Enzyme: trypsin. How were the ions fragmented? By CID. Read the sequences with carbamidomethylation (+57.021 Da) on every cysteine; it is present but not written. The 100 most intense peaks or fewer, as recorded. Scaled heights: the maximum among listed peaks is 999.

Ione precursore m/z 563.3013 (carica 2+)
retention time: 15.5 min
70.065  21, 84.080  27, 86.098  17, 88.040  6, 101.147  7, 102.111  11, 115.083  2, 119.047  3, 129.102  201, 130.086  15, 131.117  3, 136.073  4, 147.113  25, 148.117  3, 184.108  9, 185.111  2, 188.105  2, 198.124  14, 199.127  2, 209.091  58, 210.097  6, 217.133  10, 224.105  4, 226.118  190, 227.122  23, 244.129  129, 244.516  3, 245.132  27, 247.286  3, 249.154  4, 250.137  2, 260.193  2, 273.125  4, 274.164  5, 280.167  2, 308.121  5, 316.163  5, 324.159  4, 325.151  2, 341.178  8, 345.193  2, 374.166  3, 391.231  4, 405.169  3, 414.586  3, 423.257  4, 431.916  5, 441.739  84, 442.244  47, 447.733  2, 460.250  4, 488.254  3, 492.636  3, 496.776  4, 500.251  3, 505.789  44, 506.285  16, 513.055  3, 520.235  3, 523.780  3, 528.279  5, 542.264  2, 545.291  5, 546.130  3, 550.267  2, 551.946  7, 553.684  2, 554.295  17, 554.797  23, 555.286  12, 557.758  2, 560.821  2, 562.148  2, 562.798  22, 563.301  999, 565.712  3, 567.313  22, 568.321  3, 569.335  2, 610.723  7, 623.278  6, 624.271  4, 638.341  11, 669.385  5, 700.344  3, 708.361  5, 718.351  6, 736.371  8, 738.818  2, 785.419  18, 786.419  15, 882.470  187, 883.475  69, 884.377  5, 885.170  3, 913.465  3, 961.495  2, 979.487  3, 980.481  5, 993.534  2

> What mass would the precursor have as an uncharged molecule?
In daltons, 1124.588, from (m/z − 1.00728) × 2.

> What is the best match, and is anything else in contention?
{"DKPFASGYLK": "99%"}

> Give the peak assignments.
imm(P) at 70.065 | imm(K-NH3) at 84.080 | imm(L/I) at 86.098 | a1 at 88.040 | y1-H2O at 129.102 | y1-NH3 at 130.086 | imm(Y) at 136.073 | y1 at 147.113 | y1 iso1 at 148.117 | b2-H2O at 226.118 | b2-H2O iso1 at 227.122 | b2 at 244.129 | b2 iso1 at 245.132 | y2 at 260.193 | internal SGY at 308.121 | internal PFA at 316.163 | b3-NH3 at 324.159 | b3 at 341.178 | y3 at 423.257 | y8²⁺ at 441.739 | y8²⁺ iso1 at 442.244 | b4 at 488.254 | y9-H2O²⁺ at 496.776 | y9²⁺ at 505.789 | b5-NH3 at 542.264 | parent-H2O²⁺ at 554.295 | parent-H2O²⁺ iso1 at 554.797 | parent²⁺ at 563.301 | y5 at 567.313 | y5 iso1 at 568.321 | internal PFASGY at 623.278 | y6 at 638.341 | y7 at 785.419 | y7 iso1 at 786.419 | y8 at 882.470 | y8 iso1 at 883.475 | b9 at 979.487 | y9-NH3 at 993.534

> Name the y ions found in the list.
y1, y2, y3, y5, y6, y7, y8 and y9.

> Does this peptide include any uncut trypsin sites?
None.